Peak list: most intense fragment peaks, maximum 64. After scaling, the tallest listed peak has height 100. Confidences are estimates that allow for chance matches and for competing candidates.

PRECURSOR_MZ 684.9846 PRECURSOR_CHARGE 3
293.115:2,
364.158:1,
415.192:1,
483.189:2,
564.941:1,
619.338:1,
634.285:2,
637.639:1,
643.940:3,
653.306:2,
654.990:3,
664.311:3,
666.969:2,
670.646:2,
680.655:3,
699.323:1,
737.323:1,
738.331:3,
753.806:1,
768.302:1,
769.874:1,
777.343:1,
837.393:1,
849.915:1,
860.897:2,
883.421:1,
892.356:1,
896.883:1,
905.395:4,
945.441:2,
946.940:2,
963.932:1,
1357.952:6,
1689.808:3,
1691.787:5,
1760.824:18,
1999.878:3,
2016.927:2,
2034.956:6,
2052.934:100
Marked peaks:
293.115  b2
415.192  y7-H2O^2
483.189  b8^2
738.331  y12-H2O^2
896.883  b15-NH3^2
905.395  b15^2
945.441  y16^2
1689.808  y14
1760.824  y15
2052.934  precursor
Rank 1: YEAPVHTEIKEC[Carbamidomethyl]EGKPK with a calcium ion in place of two protons (+37.947 Da) (unlocalised) (0.40)
Measured neutral mass: 2051.932 Da

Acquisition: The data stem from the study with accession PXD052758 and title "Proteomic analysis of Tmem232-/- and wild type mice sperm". The analysed material came from Mus musculus. Recorded for this sample: material: sperm from caudal epididymis; time: 8 weeks old; multiplexed genotypes: Tmem232 knockout and wild type. The digestion used trypsin. Run on timsTOF Pro. Charge deconvolution was applied to those fragments whose charge was readable.